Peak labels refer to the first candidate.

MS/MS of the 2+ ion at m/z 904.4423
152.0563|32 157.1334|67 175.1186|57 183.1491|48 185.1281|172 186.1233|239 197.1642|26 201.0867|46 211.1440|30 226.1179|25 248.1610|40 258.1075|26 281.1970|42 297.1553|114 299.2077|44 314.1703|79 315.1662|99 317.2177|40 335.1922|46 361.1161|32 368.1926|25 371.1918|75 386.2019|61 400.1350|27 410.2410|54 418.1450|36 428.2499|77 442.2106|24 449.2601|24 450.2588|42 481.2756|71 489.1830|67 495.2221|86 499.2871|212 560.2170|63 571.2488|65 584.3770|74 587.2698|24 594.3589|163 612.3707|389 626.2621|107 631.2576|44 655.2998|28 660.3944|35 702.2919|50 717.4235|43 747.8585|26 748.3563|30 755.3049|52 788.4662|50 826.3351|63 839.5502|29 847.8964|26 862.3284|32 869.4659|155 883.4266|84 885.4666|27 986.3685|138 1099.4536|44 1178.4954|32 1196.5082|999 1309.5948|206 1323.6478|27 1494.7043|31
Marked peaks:
y2: 248.1610
y3: 335.1922
y4: 495.2221
y5: 626.2621
y6: 755.3049
y7: 826.3351
y8: 986.3685
y9: 1099.4536
y10: 1196.5082
y11: 1309.5948
y11++: 655.2998
y13: 1494.7043
y13++: 747.8585
y15++: 847.8964
b2: 185.1281
b3: 314.1703
b4: 371.1918
b5: 499.2871
b6: 612.3707
y10-H2O: 1178.4954
b5-H2O: 481.2756
b6-H2O: 594.3589
a2: 157.1334
a6: 584.3770
internal LP-CO: 183.1491
internal GK: 186.1233
internal AE: 201.0867
internal LP: 211.1440
internal AEG: 258.1075
internal EGK-H2O: 297.1553
internal GKL: 299.2077
internal EGK: 315.1662
internal C[+57.0215]AE: 361.1161
internal AEGK: 386.2019
internal EGKL: 428.2499
internal PIC[+57.0215]A: 442.2106
internal PIC[+57.0215]AEM: 702.2919
y13++ iso1: 748.3563
Sequence: IAEGKLPIC[+57.0215]AEMC[+57.0215]STK, 99%
Mass error: +1.2 ppm | Matched intensity: 78% | Bonds covered: 14 of 15 | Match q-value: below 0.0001 | From protein: Formate dehydrogenase, iron-sulfur subunit, putative (SPO1795, Q5LSH3) | Order not fixed by the main ion series: T15-K16

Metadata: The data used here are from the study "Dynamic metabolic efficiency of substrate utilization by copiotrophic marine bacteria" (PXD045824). Species listed for the study: Alteromonas macleodii and Ruegeria pomeroyi DSS-3. Recorded for this sample: strain: DSS-3; material: cells; medium: glucose + acetate. Protease used: trypsin. Spectra were acquired on Orbitrap Fusion.